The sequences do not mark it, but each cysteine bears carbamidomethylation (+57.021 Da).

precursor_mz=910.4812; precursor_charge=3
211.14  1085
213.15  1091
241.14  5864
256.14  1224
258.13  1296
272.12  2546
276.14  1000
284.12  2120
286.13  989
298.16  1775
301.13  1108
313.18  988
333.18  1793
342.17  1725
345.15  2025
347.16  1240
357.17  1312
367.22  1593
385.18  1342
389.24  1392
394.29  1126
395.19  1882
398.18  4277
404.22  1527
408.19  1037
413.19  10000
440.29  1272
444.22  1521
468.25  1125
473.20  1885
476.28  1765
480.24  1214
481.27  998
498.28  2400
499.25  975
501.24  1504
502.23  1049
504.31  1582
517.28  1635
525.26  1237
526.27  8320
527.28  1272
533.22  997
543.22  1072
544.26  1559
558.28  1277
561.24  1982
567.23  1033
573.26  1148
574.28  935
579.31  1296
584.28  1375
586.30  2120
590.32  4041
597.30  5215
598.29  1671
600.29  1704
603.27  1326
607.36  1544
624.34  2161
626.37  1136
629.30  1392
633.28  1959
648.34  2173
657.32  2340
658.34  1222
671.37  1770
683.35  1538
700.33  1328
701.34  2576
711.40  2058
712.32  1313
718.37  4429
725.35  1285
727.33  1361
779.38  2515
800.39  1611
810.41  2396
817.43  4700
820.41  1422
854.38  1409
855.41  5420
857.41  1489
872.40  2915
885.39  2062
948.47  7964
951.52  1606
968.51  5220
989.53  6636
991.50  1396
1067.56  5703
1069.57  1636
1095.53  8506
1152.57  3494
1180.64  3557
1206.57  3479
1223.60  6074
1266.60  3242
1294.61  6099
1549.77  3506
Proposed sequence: KEPIGVCAIVIPWNYPLMMLAWK
Est. probability: 0.60
Not ruled out: KEPLGVCAIVIPWNYPLMMLAWK, probability 0.40
These differ only by I and L, which have the same mass.
Neutral mass: 2728.422 Da
Peak assignments (best match):
y2 +WK 333.18
y3 +A 404.22
y4 +L 517.28
y5 +M 648.34
y6 +M 779.38
y8 +PL 989.53
y9 +Y 1152.57
y10 +N 1266.60
y11²⁺ +W 727.33
y12 +P 1549.77
b2 +KE 258.13
b4 +PI 468.25
b5 +G 525.26
b6 +V 624.34
b8 +CA 855.41
b9 +I 968.51
b10 +V 1067.56
b11 +I 1180.64
b2-NH3 241.14
b6-NH3 607.36
b9-NH3 951.52
a4 440.29

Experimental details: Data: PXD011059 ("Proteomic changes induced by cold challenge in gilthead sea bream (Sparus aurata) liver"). Sample species: Sparus aurata. The study examines how liver protein abundance in juvenile gilthead sea bream changes when water temperature drops, mimicking winter conditions. Fish in recirculating aquaculture tanks were cooled from 18 °C to 11 °C over 4 weeks, then held at 11 °C for 4 more weeks. Livers were sampled at the start (t0), end of cooling (t1) and end of cold maintenance (t2), pooled in three pools of three fish per time point, and analysed by label-free shotgun proteomics with two technical replicates. Experimental condition: material: liver (pool of three fish); time: t2 (end of 4-week cold maintenance at 11 °C); medium: experimental feed formulation; setting: recirculating aquaculture system tanks; extract: urea/thiourea/CHAPS protein extract, filter-aided tryptic digest. Digestion protease: trypsin. The data come from Q-Tof Ultima. Low-resolution MS/MS; allow 0.5 m/z on fragment masses.